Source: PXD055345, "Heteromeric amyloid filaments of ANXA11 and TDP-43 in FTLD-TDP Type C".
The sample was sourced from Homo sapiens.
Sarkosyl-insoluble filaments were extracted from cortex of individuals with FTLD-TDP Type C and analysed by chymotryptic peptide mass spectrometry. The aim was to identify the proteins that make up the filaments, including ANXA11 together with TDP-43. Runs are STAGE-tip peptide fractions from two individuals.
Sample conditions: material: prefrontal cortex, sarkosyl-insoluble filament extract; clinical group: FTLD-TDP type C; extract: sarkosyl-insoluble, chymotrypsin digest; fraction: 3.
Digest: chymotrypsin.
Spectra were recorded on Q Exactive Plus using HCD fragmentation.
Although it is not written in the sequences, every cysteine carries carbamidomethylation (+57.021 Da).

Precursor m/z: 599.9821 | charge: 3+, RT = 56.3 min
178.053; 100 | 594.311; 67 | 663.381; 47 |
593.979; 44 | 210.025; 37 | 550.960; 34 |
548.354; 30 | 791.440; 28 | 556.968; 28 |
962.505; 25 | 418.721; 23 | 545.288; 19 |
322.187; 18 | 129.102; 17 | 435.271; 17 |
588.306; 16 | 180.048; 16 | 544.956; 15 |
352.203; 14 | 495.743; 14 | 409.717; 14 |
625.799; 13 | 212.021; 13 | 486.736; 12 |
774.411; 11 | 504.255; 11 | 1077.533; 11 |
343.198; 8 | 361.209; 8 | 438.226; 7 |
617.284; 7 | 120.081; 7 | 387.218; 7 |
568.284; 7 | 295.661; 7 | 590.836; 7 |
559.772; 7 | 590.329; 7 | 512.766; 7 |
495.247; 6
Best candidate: EHRGKLDGNQDLIRF
Est. probability: 0.99
Lower-ranked matches: none in contention
Calculated mass: 1796.9282 Da
Backbone bonds with an ion: 8 of 14
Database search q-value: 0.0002
Protein's organism: Homo sapiens
Precursor neutral mass: 1796.924 Da
Residues the ladder does not order: H2-L6, G8-N9, R14-F15
Annotation: 322.187 y2, 435.271 y3, 548.354 y4, 663.381 y5, 791.440 y6, 962.505 y8, 1077.533 y9, 556.968 y14³⁺, 361.209 b6²⁺, 418.721 b7²⁺, 504.255 b9²⁺, 568.284 b10²⁺, 625.799 b11²⁺, 774.411 y6-NH3, 387.218 y6-H2O²⁺, 295.661 b5-H2O²⁺, 352.203 b6-H2O²⁺, 409.717 b7-H2O²⁺, 438.226 b8-H2O²⁺, 495.247 b9-H2O²⁺, 495.743 b9-NH3²⁺, 559.772 b10-NH3²⁺, 617.284 b11-NH3²⁺, 593.979 precursor-H2O³⁺, 594.311 precursor-NH3³⁺, 120.081 imm. F